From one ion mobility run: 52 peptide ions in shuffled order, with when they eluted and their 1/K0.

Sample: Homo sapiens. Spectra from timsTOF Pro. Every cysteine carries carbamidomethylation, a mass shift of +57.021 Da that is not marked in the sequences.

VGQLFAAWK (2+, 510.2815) RT 58.3 min; 1/K0 = 0.823
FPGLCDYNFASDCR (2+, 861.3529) RT 67.2 min; 1/K0 = 1.075
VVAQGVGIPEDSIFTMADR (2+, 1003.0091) RT 80.7 min; 1/K0 = 1.184
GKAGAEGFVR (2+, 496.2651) RT 7.0 min; 1/K0 = 0.831
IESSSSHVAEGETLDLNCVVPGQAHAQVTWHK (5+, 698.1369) RT 57.6 min; 1/K0 = 0.937
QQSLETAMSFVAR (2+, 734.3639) RT 64.2 min; 1/K0 = 1.005
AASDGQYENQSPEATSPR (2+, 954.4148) RT 26.8 min; 1/K0 = 1.102
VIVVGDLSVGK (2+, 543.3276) RT 58.9 min; 1/K0 = 0.868
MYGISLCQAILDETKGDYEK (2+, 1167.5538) RT 77.3 min; 1/K0 = 1.329
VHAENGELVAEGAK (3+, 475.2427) RT 35.1 min; 1/K0 = 0.785
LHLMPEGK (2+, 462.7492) RT 28.7 min; 1/K0 = 0.850
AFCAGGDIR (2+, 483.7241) RT 29.5 min; 1/K0 = 0.826
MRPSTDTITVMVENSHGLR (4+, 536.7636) RT 53.9 min; 1/K0 = 0.844
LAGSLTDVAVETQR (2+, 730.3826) RT 50.1 min; 1/K0 = 1.000
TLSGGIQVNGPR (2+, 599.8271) RT 37.1 min; 1/K0 = 0.910
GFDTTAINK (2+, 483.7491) RT 32.1 min; 1/K0 = 0.807
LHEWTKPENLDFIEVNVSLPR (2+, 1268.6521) RT 77.5 min; 1/K0 = 1.327
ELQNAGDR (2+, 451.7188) RT 2.0 min; 1/K0 = 0.790
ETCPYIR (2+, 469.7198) RT 25.4 min; 1/K0 = 0.828
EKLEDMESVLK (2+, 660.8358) RT 49.9 min; 1/K0 = 0.950
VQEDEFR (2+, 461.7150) RT 23.4 min; 1/K0 = 0.806
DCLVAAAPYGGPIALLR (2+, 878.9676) RT 88.3 min; 1/K0 = 1.104
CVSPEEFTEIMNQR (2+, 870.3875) RT 68.9 min; 1/K0 = 1.075
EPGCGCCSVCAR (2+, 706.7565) RT 21.3 min; 1/K0 = 0.942
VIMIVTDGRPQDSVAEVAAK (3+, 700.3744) RT 58.6 min; 1/K0 = 0.908
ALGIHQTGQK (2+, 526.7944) RT 13.0 min; 1/K0 = 0.854
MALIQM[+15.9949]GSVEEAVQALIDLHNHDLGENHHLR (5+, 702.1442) RT 87.2 min; 1/K0 = 0.921
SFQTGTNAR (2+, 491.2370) RT 14.7 min; 1/K0 = 0.823
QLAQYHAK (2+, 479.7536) RT 2.7 min; 1/K0 = 0.842
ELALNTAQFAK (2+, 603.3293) RT 52.2 min; 1/K0 = 0.917
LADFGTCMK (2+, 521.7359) RT 40.6 min; 1/K0 = 0.843
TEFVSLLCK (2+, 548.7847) RT 60.4 min; 1/K0 = 0.878
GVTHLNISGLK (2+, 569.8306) RT 39.3 min; 1/K0 = 0.915
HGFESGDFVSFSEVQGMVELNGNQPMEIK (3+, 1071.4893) RT 90.2 min; 1/K0 = 1.063
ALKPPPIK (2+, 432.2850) RT 26.0 min; 1/K0 = 0.867
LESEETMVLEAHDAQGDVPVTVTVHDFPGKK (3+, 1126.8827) RT 63.9 min; 1/K0 = 1.147
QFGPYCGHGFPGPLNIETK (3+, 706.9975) RT 66.0 min; 1/K0 = 0.890
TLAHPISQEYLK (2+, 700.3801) RT 38.8 min; 1/K0 = 1.026
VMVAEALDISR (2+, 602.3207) RT 58.2 min; 1/K0 = 0.945
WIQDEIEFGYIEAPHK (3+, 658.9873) RT 73.9 min; 1/K0 = 0.943
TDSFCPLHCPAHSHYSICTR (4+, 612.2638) RT 39.1 min; 1/K0 = 0.882
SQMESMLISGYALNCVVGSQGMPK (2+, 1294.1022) RT 87.4 min; 1/K0 = 1.304
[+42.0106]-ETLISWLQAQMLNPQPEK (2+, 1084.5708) RT 90.0 min; 1/K0 = 1.217
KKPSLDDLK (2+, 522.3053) RT 21.0 min; 1/K0 = 0.850
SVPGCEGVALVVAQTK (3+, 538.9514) RT 57.9 min; 1/K0 = 0.857
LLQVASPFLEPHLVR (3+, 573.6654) RT 74.2 min; 1/K0 = 0.893
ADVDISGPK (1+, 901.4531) RT 27.9 min; 1/K0 = 1.227
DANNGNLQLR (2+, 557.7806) RT 29.6 min; 1/K0 = 0.857
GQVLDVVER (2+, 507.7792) RT 41.9 min; 1/K0 = 0.845
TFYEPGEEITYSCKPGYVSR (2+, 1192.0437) RT 53.8 min; 1/K0 = 1.259
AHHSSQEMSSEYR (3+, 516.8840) RT 3.9 min; 1/K0 = 0.781
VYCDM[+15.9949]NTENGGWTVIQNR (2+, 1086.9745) RT 51.5 min; 1/K0 = 1.159